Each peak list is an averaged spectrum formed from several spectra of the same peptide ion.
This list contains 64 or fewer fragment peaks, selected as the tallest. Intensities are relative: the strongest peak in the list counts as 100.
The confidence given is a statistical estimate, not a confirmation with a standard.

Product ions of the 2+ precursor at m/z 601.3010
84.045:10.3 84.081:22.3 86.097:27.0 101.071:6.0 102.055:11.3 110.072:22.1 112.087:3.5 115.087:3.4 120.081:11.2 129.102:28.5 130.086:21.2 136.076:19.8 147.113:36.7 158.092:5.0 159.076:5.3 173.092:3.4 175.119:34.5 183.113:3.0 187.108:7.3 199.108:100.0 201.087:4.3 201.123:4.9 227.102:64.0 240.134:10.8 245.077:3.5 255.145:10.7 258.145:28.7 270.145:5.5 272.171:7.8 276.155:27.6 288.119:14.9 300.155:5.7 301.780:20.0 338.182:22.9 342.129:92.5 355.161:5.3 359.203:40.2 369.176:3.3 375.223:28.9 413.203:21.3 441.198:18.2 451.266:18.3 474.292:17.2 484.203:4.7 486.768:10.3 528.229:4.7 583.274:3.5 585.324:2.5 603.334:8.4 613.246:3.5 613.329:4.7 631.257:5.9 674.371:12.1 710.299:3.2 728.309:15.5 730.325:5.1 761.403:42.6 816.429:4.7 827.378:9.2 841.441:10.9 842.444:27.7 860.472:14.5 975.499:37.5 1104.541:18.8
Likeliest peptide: PEDVSAEVVEK
Est. probability: 99%
Elemental formula: C51H84N12O21
Intensity explained: 67%
Protein: Elongation factor Ts (tsf, P0A6P1)
Location: 183-193
Organism: Escherichia coli
Order not shown by the fragments: none
Marked peaks:
199.108 a2
342.129 b3
227.102 b2
761.403 y7
975.499 y9
147.113 y1
375.223 y3
258.145 y2-H2O
129.102 y1-H2O
276.155 y2
84.081 Imm-K-NH3
413.203 a4
130.086 y1-NH3
1104.541 y10
441.198 b4
474.292 y4
728.309 b7
288.119 int SAE
860.472 y8
674.371 y6
102.055 Imm-E
84.045 Imm-E-H2O
827.378 b8
603.334 y5
187.108 int VS
300.155 int AEV
159.076 int SA
528.229 b5
201.087 int AE
245.077 int ED
173.092 int AE-CO
710.299 b7-H2O
585.324 y5-H2O

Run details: The sample material stems from Escherichia coli. Ion dissociation was performed by HCD.